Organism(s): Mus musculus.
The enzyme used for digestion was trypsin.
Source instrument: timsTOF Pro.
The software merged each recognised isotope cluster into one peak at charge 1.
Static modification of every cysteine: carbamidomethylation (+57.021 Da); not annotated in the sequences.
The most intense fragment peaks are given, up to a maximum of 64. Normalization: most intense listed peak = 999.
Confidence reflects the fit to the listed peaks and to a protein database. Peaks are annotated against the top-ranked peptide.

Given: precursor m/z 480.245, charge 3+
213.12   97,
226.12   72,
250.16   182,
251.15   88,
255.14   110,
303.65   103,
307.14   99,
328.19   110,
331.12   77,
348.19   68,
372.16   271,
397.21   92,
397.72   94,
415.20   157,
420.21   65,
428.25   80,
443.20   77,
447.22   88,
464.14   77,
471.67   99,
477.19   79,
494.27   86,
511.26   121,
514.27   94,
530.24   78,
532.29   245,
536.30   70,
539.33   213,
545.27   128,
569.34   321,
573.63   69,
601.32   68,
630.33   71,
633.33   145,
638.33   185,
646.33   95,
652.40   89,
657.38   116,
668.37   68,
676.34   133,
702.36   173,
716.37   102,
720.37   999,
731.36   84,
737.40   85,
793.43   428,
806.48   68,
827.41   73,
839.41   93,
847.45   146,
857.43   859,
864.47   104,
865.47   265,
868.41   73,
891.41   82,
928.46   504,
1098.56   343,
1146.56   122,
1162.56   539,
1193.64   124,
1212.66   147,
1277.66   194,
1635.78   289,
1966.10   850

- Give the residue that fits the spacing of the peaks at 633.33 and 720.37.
  With a residue mass of 87.03, serine (S) matches the gap of 87.04.

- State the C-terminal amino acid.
  Arginine (R).

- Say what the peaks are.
  532.29 -> y4, 633.33 -> y5 +T, 720.37 -> y6 +S, 857.43 -> y7 +H, 928.46 -> y8 +A, 1162.56 -> y10 +AY, 638.33 -> y11(2+) +I, 348.19 -> b3 +YIA, 511.26 -> b4 +Y, 255.14 -> y2-NH3, 569.34 -> y5-CH4SO, 702.36 -> y6-H2O, 793.43 -> y7-CH4SO, 839.41 -> y7-H2O, 420.21 -> y7-H2O(2+), 864.47 -> y8-CH4SO, 1098.56 -> y10-CH4SO, 372.16 -> YAH internal, 443.20 -> AYAH internal

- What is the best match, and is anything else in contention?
  YIAYAHSTIM[+15.9949]PR 99%